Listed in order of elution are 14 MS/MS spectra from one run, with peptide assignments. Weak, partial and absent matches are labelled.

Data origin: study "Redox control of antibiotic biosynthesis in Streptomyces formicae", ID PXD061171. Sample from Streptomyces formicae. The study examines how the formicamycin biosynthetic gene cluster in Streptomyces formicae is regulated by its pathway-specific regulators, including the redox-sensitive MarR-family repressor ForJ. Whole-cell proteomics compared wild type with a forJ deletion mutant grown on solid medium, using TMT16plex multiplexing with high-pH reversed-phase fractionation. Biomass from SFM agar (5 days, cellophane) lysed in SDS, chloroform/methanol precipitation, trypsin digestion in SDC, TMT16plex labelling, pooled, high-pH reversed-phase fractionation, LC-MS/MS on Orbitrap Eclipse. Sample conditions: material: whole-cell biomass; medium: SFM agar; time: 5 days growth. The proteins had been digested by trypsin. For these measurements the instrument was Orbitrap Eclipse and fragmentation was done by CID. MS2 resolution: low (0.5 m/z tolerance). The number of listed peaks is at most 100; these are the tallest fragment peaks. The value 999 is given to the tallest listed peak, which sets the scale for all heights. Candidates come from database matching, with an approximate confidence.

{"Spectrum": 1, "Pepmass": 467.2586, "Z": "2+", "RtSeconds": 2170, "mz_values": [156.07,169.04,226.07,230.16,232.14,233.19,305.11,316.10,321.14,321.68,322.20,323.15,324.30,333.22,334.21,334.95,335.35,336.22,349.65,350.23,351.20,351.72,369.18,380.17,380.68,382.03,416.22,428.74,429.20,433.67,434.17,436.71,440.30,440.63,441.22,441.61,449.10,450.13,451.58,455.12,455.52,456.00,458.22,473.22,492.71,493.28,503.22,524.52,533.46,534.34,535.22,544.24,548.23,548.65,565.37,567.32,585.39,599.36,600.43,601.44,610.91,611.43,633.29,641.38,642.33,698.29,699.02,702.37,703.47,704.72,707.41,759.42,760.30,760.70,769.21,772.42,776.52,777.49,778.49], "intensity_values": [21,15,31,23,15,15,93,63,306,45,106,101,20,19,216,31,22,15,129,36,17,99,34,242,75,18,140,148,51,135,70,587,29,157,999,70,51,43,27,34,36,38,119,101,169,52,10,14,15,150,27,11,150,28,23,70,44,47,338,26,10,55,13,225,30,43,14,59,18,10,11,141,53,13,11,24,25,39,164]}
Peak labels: nothing assigned
Peptide candidates: none found

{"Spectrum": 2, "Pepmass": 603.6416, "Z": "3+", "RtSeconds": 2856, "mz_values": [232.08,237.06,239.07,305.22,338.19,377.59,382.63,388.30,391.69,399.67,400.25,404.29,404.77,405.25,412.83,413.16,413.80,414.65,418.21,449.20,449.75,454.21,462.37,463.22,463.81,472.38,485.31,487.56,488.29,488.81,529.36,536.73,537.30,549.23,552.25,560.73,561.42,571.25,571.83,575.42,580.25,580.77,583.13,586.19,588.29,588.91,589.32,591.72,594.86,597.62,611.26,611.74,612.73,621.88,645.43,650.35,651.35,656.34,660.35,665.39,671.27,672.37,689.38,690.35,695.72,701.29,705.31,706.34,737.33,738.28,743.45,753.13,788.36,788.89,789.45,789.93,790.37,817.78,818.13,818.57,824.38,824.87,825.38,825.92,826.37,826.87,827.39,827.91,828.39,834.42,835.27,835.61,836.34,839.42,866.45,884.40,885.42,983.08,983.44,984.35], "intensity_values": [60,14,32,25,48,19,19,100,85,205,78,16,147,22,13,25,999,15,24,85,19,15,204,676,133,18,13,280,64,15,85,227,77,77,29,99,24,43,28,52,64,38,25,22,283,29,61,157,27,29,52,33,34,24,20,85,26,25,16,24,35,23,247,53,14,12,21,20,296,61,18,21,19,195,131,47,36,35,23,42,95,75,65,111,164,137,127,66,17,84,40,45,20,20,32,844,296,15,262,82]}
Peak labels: nothing assigned
Peptide candidates: no confident match

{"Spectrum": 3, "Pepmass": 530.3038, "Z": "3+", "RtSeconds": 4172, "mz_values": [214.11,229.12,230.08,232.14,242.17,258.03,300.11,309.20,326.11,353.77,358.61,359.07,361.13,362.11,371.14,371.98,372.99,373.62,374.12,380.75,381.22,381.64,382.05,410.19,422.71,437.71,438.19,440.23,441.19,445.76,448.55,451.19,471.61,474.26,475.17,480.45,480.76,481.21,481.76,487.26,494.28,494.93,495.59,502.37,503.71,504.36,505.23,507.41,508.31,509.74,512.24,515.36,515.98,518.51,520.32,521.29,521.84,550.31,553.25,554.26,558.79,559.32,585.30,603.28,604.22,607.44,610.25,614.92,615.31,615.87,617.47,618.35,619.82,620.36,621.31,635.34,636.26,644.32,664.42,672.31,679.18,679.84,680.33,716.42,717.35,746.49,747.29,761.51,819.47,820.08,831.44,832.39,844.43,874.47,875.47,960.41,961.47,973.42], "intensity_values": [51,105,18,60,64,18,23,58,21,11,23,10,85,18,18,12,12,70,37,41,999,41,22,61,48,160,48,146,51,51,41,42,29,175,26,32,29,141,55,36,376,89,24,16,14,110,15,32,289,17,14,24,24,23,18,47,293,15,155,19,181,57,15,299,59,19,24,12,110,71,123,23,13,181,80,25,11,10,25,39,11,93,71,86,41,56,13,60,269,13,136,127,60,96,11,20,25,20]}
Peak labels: nothing assigned
Peptide candidates: no peptide assigned

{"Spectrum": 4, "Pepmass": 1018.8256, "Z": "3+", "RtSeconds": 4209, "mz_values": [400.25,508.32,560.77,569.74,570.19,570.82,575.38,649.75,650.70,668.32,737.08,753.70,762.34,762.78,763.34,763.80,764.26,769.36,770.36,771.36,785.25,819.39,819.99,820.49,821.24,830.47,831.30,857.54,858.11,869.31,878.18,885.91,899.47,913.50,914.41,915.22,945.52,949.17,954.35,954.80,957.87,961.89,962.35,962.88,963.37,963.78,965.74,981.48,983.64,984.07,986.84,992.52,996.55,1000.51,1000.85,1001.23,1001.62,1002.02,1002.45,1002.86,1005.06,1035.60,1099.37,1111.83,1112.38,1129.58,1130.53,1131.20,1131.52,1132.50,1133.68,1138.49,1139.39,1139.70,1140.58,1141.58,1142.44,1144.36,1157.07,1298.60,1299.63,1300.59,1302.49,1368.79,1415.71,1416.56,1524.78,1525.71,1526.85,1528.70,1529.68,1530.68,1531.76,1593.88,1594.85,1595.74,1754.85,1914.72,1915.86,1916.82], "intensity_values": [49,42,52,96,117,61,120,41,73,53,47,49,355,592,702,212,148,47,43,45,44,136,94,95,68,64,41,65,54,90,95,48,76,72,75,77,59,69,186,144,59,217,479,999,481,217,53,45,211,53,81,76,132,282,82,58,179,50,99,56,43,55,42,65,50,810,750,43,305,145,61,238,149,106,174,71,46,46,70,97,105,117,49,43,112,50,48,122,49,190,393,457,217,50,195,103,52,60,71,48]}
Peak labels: nothing assigned
Peptide candidates: no confident match

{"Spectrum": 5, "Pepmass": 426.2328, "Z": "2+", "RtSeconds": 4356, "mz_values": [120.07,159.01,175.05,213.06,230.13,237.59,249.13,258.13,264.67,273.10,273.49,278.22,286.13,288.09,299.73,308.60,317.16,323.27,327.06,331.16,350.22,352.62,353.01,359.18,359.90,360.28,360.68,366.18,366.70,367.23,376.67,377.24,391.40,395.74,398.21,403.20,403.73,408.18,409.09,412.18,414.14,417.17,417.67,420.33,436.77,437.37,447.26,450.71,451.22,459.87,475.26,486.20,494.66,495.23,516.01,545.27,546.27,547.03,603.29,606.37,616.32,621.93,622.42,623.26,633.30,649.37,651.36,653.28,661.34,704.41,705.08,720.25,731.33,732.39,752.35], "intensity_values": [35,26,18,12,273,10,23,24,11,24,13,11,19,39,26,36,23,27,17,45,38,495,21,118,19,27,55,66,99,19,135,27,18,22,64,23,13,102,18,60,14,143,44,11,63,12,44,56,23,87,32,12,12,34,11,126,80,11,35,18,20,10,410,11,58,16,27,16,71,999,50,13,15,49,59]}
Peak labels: nothing assigned
Peptide candidates: not identified

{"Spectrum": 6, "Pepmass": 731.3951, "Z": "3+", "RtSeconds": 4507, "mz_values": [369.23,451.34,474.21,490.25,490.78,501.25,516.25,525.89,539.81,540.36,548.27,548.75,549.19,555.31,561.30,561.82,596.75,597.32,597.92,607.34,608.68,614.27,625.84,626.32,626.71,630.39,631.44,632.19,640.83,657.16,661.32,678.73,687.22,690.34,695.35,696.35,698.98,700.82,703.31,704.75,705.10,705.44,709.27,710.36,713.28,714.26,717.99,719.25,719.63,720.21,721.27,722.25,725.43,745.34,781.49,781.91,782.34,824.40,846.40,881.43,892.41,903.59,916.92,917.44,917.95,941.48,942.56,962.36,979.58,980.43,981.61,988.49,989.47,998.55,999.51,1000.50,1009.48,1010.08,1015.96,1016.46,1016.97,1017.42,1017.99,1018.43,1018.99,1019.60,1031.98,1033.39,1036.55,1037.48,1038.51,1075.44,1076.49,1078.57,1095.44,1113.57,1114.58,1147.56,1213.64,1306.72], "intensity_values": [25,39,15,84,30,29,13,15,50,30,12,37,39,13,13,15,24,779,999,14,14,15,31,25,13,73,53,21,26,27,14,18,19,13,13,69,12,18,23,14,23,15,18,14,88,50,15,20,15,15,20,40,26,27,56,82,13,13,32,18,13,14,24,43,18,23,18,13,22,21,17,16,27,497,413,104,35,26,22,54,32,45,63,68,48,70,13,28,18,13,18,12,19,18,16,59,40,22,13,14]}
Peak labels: nothing assigned
Peptide candidates: unidentified

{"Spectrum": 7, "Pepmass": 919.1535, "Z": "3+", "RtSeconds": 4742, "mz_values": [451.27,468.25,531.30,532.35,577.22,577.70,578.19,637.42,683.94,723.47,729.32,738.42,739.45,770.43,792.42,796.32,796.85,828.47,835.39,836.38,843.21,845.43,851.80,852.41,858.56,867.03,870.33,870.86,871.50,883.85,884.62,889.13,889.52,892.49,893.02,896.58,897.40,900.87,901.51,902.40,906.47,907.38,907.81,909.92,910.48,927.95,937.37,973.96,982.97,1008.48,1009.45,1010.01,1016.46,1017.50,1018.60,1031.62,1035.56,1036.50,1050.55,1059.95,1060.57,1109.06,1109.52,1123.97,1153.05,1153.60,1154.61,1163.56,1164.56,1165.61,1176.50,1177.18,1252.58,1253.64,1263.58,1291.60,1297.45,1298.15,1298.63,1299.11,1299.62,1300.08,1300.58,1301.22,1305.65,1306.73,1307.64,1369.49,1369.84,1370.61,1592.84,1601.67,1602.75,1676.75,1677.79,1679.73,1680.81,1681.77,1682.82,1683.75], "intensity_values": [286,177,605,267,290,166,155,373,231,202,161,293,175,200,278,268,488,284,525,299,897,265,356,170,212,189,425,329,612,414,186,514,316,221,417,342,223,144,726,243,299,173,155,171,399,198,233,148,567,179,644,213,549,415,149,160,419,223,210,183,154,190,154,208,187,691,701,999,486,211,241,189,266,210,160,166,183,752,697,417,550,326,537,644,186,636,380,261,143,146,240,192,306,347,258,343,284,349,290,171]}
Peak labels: nothing assigned
Peptide candidates: no confident match

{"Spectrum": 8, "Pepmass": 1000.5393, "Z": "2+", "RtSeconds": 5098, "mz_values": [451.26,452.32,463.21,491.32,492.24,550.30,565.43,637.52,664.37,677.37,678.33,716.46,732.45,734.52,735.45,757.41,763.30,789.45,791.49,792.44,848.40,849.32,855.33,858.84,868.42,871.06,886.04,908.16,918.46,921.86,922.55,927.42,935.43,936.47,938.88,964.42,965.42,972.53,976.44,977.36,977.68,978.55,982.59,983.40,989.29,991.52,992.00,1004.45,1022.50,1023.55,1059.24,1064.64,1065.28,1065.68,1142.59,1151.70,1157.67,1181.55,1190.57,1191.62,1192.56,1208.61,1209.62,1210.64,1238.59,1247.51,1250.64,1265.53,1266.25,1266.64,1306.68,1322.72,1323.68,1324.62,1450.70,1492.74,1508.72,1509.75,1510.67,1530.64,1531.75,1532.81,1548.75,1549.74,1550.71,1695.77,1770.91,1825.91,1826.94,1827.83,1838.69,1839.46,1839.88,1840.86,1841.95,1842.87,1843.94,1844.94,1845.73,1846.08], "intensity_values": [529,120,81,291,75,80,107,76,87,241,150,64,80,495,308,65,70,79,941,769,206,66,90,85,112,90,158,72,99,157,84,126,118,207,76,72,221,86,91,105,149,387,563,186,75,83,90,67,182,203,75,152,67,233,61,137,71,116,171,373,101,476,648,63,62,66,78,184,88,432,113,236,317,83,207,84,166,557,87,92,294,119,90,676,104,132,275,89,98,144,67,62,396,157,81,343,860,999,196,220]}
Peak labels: nothing assigned
Peptide candidates: none found

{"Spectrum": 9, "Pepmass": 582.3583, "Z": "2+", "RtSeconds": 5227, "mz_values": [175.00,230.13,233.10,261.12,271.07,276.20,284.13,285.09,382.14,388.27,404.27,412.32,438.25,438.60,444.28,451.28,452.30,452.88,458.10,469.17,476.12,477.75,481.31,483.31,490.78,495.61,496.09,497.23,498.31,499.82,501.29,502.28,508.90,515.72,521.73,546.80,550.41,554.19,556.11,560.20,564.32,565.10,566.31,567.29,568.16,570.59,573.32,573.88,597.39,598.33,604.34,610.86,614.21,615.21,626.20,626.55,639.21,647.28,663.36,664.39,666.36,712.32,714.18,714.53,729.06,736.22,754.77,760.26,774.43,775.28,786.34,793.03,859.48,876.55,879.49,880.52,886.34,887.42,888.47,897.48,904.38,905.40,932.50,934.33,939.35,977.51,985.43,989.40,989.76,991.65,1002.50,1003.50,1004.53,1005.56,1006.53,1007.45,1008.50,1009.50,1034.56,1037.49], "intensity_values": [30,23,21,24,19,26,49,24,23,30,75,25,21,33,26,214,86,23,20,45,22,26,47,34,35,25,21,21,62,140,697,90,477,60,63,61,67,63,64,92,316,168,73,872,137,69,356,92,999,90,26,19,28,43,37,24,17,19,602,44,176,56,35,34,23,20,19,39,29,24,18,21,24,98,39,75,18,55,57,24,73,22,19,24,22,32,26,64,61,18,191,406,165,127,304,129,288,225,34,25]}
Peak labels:
ion	m/z
y1	175.00
y4	498.31
y5	597.39
b2	567.29
b3	666.36
b5	876.55
y4-NH3	481.31
precursor-H2O^2	573.32
b2+i	568.16
y5+i	598.33
Peptide candidates: {"(+304.21)-FDVPLLR": "moderate, 70%"}

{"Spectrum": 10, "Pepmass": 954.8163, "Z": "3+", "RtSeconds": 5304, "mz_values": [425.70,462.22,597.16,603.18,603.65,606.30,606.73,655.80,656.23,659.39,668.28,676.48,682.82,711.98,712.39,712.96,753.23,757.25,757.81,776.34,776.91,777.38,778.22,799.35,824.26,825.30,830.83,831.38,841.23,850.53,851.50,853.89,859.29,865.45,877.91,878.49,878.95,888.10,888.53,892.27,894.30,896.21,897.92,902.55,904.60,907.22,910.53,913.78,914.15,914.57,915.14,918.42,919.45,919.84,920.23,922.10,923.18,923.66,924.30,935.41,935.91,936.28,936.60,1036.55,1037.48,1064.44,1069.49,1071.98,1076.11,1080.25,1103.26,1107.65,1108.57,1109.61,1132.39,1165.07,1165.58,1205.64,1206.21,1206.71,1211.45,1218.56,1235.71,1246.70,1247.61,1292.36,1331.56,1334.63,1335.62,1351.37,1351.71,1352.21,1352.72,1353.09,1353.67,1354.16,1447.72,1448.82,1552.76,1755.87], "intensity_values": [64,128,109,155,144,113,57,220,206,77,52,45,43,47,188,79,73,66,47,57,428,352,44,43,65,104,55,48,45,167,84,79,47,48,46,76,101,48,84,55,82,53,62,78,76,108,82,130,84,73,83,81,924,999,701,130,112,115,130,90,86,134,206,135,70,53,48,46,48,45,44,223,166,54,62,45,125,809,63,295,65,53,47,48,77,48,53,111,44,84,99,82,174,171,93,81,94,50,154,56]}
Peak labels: nothing assigned
Peptide candidates: unknown

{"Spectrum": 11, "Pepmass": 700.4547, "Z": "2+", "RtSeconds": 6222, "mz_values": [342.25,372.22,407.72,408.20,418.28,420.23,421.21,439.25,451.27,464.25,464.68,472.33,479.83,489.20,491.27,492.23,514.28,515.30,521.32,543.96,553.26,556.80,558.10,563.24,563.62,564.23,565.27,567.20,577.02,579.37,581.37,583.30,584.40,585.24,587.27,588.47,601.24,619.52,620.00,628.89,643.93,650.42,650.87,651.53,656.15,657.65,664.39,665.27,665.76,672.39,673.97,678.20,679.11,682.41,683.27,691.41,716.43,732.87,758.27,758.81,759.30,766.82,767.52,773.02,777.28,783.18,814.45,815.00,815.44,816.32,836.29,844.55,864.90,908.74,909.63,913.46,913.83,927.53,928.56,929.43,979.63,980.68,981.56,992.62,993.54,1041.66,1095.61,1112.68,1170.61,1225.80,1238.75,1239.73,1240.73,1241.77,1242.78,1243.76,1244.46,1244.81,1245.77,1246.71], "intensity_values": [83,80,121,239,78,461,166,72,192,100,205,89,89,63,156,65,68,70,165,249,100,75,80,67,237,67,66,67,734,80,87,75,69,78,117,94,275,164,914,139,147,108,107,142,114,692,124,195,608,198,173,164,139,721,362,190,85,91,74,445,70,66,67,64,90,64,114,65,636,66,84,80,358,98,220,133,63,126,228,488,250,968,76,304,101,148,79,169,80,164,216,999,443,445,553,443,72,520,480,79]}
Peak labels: nothing assigned
Peptide candidates: none found

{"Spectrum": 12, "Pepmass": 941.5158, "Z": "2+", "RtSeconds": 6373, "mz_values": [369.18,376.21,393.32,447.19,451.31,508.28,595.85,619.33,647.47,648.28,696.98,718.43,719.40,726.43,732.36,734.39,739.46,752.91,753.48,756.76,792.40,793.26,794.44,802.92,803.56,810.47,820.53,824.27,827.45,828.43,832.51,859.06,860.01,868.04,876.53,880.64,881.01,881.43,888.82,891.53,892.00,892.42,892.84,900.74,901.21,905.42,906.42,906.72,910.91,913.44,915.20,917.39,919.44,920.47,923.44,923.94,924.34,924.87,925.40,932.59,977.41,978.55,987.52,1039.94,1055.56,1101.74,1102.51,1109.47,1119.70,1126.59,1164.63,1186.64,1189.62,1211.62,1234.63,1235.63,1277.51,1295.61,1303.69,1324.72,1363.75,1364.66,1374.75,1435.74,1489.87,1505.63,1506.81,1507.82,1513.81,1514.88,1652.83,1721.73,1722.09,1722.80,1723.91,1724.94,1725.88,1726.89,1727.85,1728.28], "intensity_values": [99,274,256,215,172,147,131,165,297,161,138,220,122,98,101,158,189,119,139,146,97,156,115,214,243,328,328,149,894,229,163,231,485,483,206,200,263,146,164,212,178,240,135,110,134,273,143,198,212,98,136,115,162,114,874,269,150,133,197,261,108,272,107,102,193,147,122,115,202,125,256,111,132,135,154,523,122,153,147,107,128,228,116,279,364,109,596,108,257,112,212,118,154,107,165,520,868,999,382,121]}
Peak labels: nothing assigned
Peptide candidates: unknown

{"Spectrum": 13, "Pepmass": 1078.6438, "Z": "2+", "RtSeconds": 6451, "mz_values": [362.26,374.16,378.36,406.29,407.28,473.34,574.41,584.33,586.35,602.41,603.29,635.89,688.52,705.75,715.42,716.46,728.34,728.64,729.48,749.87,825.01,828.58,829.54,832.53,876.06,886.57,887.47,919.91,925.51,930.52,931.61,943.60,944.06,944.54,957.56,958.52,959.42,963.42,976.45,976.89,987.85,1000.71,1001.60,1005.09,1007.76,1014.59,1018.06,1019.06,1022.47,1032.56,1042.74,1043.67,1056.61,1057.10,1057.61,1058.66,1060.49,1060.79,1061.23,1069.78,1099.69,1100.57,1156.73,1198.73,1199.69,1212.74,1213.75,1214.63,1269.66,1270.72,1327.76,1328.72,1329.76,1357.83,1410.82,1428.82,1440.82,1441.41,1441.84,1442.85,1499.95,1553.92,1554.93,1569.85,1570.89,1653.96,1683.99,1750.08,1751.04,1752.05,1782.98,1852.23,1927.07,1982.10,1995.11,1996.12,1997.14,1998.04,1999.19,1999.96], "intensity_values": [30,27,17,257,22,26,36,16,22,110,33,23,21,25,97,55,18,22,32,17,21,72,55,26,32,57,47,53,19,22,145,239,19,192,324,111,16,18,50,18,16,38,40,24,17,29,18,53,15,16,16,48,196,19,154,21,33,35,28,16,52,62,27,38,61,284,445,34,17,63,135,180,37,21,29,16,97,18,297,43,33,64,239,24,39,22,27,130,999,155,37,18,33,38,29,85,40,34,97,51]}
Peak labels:
ion	m/z
y3	374.16
y4	473.34
y5	586.35
y9	886.57
y10	957.56
y11	1056.61
y13	1212.74
y14	1327.76
y15	1440.82
y16	1553.92
y18	1750.08
b1	406.29
b3	602.41
b4	715.42
b5	828.58
b6	943.60
b7	1000.71
b8	1099.69
b9	1198.73
b14	1569.85
a3	574.41
b1+i	407.28
b3+i	603.29
b4+i	716.46
y10+i	958.52
Peptide candidates: {"(+304.21)-TPVILDGVVASAAALVAQR isolated at M+1": "high, 90%"}

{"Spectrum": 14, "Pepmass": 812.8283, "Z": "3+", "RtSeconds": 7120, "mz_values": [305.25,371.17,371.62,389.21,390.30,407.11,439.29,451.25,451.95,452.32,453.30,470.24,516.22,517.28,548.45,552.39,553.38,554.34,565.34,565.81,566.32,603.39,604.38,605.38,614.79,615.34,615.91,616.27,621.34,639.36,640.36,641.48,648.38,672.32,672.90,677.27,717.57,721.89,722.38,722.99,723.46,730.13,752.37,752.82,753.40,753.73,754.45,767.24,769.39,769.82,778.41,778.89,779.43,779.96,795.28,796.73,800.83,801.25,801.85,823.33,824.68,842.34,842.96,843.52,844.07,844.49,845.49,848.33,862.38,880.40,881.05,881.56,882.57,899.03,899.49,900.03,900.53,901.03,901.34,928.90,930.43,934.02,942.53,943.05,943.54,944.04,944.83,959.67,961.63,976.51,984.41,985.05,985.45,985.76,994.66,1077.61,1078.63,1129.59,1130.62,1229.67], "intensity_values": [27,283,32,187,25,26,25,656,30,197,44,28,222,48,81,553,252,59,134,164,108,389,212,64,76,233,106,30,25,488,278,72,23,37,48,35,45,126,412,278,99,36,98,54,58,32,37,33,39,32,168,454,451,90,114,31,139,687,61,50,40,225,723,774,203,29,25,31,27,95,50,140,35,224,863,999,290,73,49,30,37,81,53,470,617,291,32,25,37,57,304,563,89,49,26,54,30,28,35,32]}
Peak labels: nothing assigned
Peptide candidates: no confident match